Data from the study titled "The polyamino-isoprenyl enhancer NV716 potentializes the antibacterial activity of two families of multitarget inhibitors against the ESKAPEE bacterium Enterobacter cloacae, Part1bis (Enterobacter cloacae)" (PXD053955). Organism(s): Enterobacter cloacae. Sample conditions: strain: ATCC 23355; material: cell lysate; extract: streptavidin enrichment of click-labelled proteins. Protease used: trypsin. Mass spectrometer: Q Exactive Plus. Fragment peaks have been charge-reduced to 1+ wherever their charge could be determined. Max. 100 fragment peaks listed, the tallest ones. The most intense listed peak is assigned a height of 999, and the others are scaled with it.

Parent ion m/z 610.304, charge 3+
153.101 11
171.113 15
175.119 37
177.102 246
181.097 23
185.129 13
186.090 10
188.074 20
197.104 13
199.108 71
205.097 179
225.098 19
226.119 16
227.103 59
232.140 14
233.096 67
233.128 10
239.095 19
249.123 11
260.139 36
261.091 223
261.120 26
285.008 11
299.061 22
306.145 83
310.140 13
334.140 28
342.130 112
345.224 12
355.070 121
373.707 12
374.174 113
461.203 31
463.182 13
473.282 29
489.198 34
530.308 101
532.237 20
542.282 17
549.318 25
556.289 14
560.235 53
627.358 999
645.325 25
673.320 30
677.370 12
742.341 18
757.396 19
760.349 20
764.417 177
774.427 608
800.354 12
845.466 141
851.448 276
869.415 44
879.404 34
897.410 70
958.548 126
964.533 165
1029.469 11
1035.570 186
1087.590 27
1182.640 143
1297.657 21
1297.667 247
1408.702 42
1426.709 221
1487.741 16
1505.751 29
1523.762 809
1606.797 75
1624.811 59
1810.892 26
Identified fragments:
- 175.119: y1 +R
- 232.140: y2 +G
- 345.224: y3 +L
- 473.282: y5 +GA
- 530.308: y6 +G
- 627.358: y7 +P
- 764.417: y8 +H
- 851.448: y9 +S
- 964.533: y10 +L
- 1035.570: y11 +A
- 1182.640: y12 +F
- 1297.667: y13 +D
- 1426.709: y14 +E
- 1523.762: y15 +P
- 1624.811: y16 +T
- 542.282: y16^3+
- 205.097: b2 +GF
- 306.145: b3 +T
- 532.237: b5 +PE
- 1408.702: y14-18
- 1505.751: y15-18
- 1606.797: y16-18
- 177.102: a2
- 171.113: LG internal
- 181.097: TP-18 internal
- 185.129: AL internal
- 186.090: GGA internal
- 197.104: SH-28 internal
- 199.108: TP internal
- 225.098: SH internal
- 227.103: PE internal
- 249.123: FT internal
- 334.140: DFA internal
- 342.130: PED internal
- 463.182: EDFA internal
- 489.198: PEDF internal
- 560.235: PEDFA internal
- 673.320: PEDFAL internal
Best candidate: GFTPEDFALSHPGGALGR
Confidence in the match: secure
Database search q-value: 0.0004; Residues the ladder does not order: G1-F2, G14-A15